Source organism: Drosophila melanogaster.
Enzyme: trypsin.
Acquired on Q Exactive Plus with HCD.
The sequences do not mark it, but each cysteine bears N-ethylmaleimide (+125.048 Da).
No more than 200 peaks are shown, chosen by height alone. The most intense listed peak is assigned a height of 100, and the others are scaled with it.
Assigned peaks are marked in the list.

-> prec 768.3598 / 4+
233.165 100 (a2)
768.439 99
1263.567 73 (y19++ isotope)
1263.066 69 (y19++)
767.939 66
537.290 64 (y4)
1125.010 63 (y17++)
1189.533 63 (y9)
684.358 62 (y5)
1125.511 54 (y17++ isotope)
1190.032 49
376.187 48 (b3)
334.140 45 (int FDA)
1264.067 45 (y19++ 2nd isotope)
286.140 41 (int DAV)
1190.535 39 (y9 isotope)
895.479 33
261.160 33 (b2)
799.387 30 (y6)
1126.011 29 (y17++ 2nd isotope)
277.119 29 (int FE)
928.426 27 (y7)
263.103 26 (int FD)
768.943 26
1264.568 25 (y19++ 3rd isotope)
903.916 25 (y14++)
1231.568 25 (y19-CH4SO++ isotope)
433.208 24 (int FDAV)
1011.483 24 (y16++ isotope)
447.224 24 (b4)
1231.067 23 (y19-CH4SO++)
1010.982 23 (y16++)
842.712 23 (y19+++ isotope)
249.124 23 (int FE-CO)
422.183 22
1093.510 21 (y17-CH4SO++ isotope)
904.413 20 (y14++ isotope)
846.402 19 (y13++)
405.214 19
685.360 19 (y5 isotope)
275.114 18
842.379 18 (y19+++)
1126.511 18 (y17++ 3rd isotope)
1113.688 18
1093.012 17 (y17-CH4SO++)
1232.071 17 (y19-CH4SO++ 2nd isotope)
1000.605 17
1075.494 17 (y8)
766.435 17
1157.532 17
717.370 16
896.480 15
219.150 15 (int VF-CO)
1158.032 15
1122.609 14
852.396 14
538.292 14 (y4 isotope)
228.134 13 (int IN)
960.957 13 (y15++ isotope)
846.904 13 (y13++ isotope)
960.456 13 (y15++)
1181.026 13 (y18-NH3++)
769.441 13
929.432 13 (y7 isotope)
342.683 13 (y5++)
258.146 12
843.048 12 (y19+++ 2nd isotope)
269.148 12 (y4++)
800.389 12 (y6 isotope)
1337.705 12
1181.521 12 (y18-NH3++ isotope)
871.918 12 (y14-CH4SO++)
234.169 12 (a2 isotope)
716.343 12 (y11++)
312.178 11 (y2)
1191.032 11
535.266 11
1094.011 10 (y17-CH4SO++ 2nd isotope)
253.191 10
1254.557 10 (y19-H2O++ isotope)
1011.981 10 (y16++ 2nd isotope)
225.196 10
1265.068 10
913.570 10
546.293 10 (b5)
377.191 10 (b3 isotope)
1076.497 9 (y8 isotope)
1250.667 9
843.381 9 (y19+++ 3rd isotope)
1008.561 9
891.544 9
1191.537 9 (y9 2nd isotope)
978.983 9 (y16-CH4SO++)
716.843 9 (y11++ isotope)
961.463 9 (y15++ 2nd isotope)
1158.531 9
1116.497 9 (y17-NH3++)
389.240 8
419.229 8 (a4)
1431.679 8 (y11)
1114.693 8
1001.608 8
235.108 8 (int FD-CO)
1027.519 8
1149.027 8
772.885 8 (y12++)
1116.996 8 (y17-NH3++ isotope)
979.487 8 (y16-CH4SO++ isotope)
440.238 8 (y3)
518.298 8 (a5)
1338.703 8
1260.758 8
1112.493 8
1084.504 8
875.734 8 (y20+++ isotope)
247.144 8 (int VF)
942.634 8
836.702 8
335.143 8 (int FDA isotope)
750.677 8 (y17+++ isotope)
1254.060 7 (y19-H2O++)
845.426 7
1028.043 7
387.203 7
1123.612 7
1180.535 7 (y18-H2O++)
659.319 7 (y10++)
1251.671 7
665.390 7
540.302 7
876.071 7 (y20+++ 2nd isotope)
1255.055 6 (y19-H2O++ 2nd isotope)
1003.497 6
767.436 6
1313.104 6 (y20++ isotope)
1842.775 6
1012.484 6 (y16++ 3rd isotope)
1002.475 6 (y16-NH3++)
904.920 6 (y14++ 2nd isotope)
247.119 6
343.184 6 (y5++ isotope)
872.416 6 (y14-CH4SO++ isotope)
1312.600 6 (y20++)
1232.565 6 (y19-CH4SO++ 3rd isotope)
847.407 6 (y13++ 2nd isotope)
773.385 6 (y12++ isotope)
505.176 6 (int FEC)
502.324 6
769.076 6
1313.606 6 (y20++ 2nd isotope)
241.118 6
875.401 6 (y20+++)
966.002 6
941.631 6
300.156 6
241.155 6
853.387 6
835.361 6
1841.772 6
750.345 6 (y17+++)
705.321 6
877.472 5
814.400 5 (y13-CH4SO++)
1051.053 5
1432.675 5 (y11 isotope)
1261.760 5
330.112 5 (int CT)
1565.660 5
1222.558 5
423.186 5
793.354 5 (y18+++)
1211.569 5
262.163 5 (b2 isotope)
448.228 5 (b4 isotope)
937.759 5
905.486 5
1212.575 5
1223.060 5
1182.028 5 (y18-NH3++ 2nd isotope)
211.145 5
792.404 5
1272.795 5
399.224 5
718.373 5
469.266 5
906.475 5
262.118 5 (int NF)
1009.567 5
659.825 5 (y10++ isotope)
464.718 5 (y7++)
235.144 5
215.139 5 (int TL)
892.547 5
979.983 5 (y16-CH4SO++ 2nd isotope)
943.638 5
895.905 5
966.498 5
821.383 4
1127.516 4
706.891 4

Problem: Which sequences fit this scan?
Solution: IFDAVFECTLDM[Oxidation]INKNFEDFPQHR
How sure: 0.99

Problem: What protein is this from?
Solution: Exportin-1 (emb, Q9TVM2), residues 815 to 838.

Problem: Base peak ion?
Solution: The identity of the m/z 233.165 peak is a2: the first 2 residues (IF), charge 1+, minus CO.